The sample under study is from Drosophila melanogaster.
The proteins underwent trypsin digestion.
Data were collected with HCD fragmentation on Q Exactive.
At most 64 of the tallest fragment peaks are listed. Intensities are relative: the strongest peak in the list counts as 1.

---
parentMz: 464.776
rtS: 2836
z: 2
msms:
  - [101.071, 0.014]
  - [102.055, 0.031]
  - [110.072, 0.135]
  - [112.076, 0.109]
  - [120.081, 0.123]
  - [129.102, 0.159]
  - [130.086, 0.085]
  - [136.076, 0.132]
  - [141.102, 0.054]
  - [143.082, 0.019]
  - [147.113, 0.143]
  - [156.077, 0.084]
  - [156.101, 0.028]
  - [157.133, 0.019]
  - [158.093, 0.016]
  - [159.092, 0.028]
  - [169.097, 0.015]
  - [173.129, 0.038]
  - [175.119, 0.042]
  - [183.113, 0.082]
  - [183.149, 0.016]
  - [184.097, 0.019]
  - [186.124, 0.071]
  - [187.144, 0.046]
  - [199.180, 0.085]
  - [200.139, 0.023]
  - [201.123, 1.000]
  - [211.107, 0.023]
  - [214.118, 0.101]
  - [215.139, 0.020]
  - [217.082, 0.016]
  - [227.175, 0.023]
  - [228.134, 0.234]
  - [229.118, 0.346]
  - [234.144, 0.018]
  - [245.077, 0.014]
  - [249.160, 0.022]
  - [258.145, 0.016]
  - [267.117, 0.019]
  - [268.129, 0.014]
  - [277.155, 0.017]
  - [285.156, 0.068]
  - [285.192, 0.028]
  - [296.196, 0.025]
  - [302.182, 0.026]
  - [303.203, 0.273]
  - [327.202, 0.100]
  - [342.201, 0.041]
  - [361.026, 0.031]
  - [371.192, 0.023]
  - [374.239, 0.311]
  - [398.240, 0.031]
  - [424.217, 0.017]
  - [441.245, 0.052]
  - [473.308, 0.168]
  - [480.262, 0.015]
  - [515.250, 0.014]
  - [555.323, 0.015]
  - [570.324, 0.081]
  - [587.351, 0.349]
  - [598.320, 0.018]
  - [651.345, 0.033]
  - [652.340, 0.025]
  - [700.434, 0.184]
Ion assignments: y1-H2O = 129.102, y1-NH3 = 130.086, y1 = 147.113, internal-NV-CO = 186.124, internal-LI-CO = 199.180, internal-IN-CO = 200.139, a2 = 201.123, b2-H2O = 211.107, internal-NV = 214.118, internal-LI = 227.175, internal-IN = 228.134, b2 = 229.118, internal-NVA = 285.156, y2-H2O = 285.192, y2 = 303.203, internal-INV = 327.202, b3 = 342.201, y3 = 374.239, internal-INVA = 398.240, internal-NVAK[Formyl] = 441.245, y4 = 473.308, y5-NH3 = 570.324, y5 = 587.351, y6 = 700.434
Top candidate: DLINVAK[Formyl]K (0.90)
Share of listed intensity explained: 73%
Bonds covered: 6 of 7
Observed mass: 927.537 Da
Residues whose order the peaks leave open: D1-L2